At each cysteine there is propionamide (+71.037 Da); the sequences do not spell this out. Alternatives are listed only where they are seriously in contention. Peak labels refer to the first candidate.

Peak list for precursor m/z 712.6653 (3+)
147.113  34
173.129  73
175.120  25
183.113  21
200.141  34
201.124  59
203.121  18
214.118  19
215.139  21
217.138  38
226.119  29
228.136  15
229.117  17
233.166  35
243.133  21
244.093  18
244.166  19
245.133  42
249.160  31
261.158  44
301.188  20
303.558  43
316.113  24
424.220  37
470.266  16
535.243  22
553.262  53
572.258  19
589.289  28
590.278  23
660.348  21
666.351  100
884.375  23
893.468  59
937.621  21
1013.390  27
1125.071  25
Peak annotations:
- 147.113: y1
- 249.160: a2
- 261.158: y2
- 316.113: int DEA
- 424.220: y3
- 535.243: y4-H2O
- 553.262: y4
- 666.351: y5
- 884.375: b7
- 893.468: y7
- 1013.390: b8
Best candidate: YLDEAYEEMVNIIEYNK (firm, 99%)
Calculated monoisotopic mass: 2134.9769 Da
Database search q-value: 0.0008
Taxon: Bos taurus
Neutral mass: 2134.974 Da
Residues the ladder does not order: Y1-E7, M9-V10, N11-I12

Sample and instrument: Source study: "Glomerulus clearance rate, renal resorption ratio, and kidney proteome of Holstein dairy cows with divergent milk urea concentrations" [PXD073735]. Species of origin: Bos taurus. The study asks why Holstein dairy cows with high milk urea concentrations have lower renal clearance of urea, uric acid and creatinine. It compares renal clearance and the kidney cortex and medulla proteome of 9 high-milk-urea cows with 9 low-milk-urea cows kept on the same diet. The sample: strain: German Holstein; material: kidney cortex and medulla; medium: total mixed ration, 15% crude protein. Proteins were proteolysed with trypsin. Measured on Q Exactive HF.